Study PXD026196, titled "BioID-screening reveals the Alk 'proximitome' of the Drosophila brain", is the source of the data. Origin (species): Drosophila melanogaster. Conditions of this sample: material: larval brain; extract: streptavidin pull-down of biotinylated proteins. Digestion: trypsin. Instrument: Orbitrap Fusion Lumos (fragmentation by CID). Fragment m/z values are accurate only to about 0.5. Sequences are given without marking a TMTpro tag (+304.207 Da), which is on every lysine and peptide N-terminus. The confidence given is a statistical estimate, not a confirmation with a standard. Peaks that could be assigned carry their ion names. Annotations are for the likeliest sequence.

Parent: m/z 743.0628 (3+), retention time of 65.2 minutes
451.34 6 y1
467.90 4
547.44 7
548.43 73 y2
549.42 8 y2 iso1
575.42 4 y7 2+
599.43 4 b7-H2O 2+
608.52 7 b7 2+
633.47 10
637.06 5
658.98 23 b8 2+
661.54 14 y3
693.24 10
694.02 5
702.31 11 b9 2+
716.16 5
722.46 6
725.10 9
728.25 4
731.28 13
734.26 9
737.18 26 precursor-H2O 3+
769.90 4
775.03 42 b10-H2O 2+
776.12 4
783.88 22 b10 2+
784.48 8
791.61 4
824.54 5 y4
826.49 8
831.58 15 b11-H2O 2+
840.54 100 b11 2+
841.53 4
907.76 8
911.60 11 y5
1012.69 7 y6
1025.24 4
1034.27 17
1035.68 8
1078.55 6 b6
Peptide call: NMYTYTHTSYLPK 99%
Precursor mass error: +1.1 ppm
Share of listed intensity explained: 71%
Bond coverage: 7 of 12
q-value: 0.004
Protein match: Terribly reduced optic lobes, isoform BD (trol, A0ACD4DAU3)
Observed mass: 2226.167 Da